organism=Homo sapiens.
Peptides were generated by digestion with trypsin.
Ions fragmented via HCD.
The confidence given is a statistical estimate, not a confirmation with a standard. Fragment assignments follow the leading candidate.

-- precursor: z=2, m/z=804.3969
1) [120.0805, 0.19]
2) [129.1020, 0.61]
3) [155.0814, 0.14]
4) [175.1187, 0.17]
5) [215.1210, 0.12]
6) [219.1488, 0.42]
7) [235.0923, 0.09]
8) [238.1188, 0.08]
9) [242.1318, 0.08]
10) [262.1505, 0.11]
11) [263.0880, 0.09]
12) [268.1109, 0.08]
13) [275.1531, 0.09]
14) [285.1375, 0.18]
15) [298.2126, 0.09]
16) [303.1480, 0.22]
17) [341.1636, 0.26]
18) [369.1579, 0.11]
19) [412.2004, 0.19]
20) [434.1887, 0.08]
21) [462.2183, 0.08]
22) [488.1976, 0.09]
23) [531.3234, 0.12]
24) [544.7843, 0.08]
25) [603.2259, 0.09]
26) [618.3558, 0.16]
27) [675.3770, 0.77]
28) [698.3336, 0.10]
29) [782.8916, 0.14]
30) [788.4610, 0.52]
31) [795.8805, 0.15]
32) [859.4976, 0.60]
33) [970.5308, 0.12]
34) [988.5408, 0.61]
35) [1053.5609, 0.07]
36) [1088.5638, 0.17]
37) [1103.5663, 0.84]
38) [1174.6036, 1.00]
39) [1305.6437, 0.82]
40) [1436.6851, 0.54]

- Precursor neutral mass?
  Taking the proton mass 1.00728 off the m/z and then multiplying by 2 gives 1606.779 Da.

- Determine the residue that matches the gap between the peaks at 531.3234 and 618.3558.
  Observed difference: 87.0324. Matching residue: serine (S). Residue mass: 87.0320.

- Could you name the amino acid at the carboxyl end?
  Arginine, i.e. R.

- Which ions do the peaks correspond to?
  175.12 [y1], 235.09 [int(MM-CO)], 262.15 [y2], 263.09 [int(MM)], 275.15 [a2], 285.14 [b2-H2O], 303.15 [b2], 434.19 [b3], 488.20 [b4-NH3], 531.32 [y5], 603.23 [b5-NH3], 618.36 [y6], 675.38 [y7], 788.46 [y8], 795.88 [p-NH3²⁺], 859.50 [y9], 970.53 [y10-H2O], 988.54 [y10], 1103.57 [y11], 1174.60 [y12], 1305.64 [y13], 1436.69 [y14]

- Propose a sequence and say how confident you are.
  (carb)-KMMADEALGSGLVSR
ID confidence: 99%